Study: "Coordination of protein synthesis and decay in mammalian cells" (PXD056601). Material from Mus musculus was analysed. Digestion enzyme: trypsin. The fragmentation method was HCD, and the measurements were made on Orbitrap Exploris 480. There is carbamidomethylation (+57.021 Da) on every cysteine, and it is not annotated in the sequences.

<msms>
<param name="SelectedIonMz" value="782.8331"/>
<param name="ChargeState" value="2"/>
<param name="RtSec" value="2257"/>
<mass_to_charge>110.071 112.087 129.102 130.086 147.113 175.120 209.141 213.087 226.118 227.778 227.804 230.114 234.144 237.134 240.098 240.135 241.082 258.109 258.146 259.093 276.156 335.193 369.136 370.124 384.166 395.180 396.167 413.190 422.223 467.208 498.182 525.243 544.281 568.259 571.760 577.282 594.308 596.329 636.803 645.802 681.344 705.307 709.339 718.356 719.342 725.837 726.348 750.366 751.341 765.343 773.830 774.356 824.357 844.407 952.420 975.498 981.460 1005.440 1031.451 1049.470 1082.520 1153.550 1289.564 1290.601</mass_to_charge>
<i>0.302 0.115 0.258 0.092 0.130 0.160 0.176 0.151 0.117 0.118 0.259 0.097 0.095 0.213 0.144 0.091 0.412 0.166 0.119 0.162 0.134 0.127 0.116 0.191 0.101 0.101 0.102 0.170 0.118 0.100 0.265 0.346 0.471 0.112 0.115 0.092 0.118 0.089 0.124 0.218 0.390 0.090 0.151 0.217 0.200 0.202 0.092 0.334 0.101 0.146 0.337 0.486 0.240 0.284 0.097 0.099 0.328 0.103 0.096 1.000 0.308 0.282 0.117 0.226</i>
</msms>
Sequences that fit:
* QEEEPQDDTASTSK, probability 0.99
Chemical formula: C61H97N17O31; Calculated mass: 1563.6536 Da; Mass error: -1.3 ppm; Matched intensity: 38%; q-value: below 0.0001; Protein match: Nucleolar RNA helicase 2 (Ddx21, Q9JIK5); Protein's organism: Mus musculus; Precursor neutral mass: 1563.652 Da
Peak annotations: 129.102 [y1-H2O] | 130.086 [y1-NH3] | 147.113 [y1] | 230.114 [a2] | 234.144 [y2] | 240.098 [b2-H2O] | 241.082 [b2-NH3] | 258.109 [b2] | 335.193 [y3] | 369.136 [b3-H2O] | 370.124 [b3-NH3] | 422.223 [y4] | 498.182 [b4-H2O] | 525.243 [y10^2] | 577.282 [y6-NH3] | 594.308 [y6] | 709.339 [y7] | 773.830 [precursor-H2O^2] | 824.357 [y8] | 952.420 [y9] | 1031.451 [y10-H2O] | 1049.470 [y10] | 1289.564 [y12-H2O]